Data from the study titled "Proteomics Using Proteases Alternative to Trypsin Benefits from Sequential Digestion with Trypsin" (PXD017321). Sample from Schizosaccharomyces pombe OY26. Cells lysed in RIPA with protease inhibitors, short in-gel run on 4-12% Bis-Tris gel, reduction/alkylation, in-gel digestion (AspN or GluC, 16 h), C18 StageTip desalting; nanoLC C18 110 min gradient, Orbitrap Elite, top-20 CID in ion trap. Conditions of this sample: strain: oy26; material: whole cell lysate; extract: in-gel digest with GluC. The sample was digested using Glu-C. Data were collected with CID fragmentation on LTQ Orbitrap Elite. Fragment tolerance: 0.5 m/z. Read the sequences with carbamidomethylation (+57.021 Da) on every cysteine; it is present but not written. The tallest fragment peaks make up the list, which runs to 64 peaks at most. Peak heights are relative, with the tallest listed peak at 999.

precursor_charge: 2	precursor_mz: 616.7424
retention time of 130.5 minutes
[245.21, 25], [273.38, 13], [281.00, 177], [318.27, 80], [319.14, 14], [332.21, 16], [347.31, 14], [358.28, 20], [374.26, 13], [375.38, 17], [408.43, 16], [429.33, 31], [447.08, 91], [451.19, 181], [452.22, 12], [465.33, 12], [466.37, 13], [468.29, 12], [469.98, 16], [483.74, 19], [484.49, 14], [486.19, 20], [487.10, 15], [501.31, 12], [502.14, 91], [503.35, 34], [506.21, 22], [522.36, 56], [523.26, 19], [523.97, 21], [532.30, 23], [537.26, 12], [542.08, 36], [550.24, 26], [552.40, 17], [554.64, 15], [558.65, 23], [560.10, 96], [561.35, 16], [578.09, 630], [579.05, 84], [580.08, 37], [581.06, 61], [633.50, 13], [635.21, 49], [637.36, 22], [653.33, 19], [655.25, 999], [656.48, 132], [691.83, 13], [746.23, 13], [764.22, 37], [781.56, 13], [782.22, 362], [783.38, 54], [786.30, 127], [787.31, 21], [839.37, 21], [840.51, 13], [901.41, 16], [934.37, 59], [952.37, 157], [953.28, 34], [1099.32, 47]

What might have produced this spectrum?
SDEDMGFGLFD (99%)

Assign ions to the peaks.
281.00 is y2, 451.19 is y4, 655.25 is y6, 786.30 is y7, 447.08 is b4, 578.09 is b5, 635.21 is b6, 782.22 is b7, 839.37 is b8, 952.37 is b9, 1099.32 is b10, 637.36 is y6-H2O, 560.10 is b5-H2O, 764.22 is b7-H2O, 934.37 is b9-H2O, 452.22 is y4 isotope, 579.05 is b5 isotope, 783.38 is b7 isotope, 787.31 is y7 isotope, 840.51 is b8 isotope, 953.28 is b9 isotope

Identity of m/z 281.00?
m/z 281.00 represents y2, namely the last 2 residues (FD), charge 1+.

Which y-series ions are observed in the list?
y2, y4, y6 and y7.